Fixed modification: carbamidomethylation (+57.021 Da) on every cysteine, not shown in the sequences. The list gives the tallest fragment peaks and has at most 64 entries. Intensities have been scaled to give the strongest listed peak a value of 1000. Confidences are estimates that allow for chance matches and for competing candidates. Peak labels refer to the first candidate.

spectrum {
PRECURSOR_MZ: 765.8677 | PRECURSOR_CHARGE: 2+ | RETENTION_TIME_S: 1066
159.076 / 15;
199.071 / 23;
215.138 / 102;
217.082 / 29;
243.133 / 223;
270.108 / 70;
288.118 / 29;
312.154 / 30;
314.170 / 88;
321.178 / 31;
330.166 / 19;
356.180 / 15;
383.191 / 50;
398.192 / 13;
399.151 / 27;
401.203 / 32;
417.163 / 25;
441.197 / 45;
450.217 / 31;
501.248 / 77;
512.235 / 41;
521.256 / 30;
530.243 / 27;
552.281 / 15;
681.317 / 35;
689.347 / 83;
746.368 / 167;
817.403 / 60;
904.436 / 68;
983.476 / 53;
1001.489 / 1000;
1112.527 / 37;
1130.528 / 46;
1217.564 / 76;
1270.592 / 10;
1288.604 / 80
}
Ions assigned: y3 +SSK at 321.178 | y4 +E at 450.217 | y5 +A at 521.256 | y7 +PA at 689.347 | y8 +G at 746.368 | y9 +A at 817.403 | y10 +S at 904.436 | y11 +P at 1001.489 | y11++ at 501.248 | y12 +E at 1130.528 | y13 +S at 1217.564 | y14 +A at 1288.604 | b2 +LE at 243.133 | b3 +A at 314.170 | b4 +S at 401.203 | b5 +E at 530.243 | y11-H2O at 983.476 | y12-H2O at 1112.527 | y14-H2O at 1270.592 | b4-H2O at 383.191 | b5-H2O at 512.235 | a2 at 215.138 | AS internal at 159.076 | SE-H2O internal at 199.071 | SE internal at 217.082 | EAS-H2O internal at 270.108 | EAS internal at 288.118 | EASE internal at 417.163
Plausible peptides:
  LEASEPSAGPAAESSK | 99%
PTMs: none
Formula: C63H103N17O27
Calculated monoisotopic mass: 1529.7209 Da
Share of listed intensity explained: 93%
Cleavages seen: 11 of 15
Organism: Sordaria macrospora
Observed mass: 1529.721 Da

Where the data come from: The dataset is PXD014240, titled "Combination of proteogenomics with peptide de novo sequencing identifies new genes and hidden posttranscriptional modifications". The biological source of the sample is Sordaria macrospora. Sample details: strain: R19027 (wild type); genotype: wild type; genome: PRJNA391581; material: mycelium; time: 7 days; medium: BMM liquid medium; method: trypsin digestion, pH 8. Proteins were digested with trypsin.